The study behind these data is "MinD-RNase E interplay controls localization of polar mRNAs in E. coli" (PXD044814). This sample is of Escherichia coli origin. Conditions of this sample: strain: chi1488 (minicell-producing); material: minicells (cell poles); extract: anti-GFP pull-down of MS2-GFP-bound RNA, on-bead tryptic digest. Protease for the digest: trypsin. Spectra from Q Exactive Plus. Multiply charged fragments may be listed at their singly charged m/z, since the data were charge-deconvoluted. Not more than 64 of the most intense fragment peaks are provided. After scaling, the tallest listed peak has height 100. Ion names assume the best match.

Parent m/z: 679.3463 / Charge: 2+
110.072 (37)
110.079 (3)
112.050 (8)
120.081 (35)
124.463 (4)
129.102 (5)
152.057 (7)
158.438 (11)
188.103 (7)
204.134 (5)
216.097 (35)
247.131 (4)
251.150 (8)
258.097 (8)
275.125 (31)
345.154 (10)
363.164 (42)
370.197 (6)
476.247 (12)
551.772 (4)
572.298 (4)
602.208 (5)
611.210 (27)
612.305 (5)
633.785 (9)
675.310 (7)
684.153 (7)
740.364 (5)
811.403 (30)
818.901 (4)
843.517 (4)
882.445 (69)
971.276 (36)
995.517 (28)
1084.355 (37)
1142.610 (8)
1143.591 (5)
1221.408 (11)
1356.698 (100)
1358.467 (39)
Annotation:
| m/z | ion |
|---|---|
| 110.072 | immonium H |
| 120.081 | immonium F |
| 129.102 | y1-H2O |
| 188.103 | a2 |
| 204.134 | y2 |
| 216.097 | b2 |
| 345.154 | b3-H2O |
| 363.164 | b3 |
| 476.247 | b4 |
| 612.305 | y6 |
| 740.364 | y7 |
| 811.403 | y8 |
| 882.445 | y9 |
| 995.517 | y10 |
| 1142.610 | y11 |
Ranking:
- NTFIAAQGHDVGK, 99%
Modifications: none | Molecular formula: C59H92N18O19 | Calculated monoisotopic mass: 1356.6786 Da | Protein match: Phosphoglycerate kinase (pgk, Q8XD03) | Protein's organism: Escherichia coli | Neutral mass: 1356.678 Da